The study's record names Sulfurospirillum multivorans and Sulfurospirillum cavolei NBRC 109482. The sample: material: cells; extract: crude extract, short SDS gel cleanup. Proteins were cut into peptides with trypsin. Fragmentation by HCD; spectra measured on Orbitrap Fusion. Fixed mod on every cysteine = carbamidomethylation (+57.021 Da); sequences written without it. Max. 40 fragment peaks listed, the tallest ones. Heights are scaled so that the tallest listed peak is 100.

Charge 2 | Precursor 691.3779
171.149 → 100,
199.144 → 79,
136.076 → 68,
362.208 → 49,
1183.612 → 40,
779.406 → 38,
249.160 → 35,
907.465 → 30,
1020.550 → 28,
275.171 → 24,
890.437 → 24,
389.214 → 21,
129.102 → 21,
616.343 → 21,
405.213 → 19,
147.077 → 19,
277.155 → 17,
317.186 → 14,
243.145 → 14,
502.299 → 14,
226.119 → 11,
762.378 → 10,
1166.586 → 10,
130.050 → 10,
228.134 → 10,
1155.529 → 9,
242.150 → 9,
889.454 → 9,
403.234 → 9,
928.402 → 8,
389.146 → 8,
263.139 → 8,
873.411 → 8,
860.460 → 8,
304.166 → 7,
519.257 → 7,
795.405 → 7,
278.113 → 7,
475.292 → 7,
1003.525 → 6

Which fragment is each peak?
ion	m/z
a2	171.149
b2	199.144
immonium Y	136.076
b3	362.208
y9	1183.612
y6	779.406
int. YL-CO	249.160
y7	907.465
y8	1020.550
y2	275.171
y7-NH3	890.437
y3	389.214
y5	616.343
int. YLQ	405.213
y1	147.077
int. YL	277.155
int. NK	243.145
y4	502.299
y6-NH3	762.378
y9-NH3	1166.586
y1-NH3	130.050
int. NL	228.134
int. LQ	242.150
int. VY	263.139
int. LQYN	519.257
int. YN	278.113
b4	475.292
y8-NH3	1003.525

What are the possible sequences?
VVYLQYNLNKQ
How sure: 0.99